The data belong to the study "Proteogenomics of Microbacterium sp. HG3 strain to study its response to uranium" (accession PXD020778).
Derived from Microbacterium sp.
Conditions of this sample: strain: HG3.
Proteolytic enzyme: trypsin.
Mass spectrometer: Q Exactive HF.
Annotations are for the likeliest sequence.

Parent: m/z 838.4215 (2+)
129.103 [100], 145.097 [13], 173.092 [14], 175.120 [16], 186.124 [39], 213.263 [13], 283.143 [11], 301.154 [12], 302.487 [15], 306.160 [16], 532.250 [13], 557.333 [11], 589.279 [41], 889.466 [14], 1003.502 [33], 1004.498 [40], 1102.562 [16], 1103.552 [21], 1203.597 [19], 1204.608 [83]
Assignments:
  175.12 y1
  306.16 y2
  532.25 y4
  589.28 y5
  1003.50 y9
  1102.56 y10
  1203.60 y11
  173.09 b2
  145.10 a2
  301.15 int DGK
  1004.50 y9 M+1
Interpretation: TADGKTVDSVLGPEMR - very high, 99%
Chemical formula: C69H118N20O26S
Monoisotopic mass: 1674.8247 Da
Precursor error: +2.2 ppm
Intensity explained: 43%
Bond coverage: 8 of 15
Precursor neutral mass: 1674.828 Da
Stretches of unproven order: T1-A2, D3-K5, D8-L11, P13-E14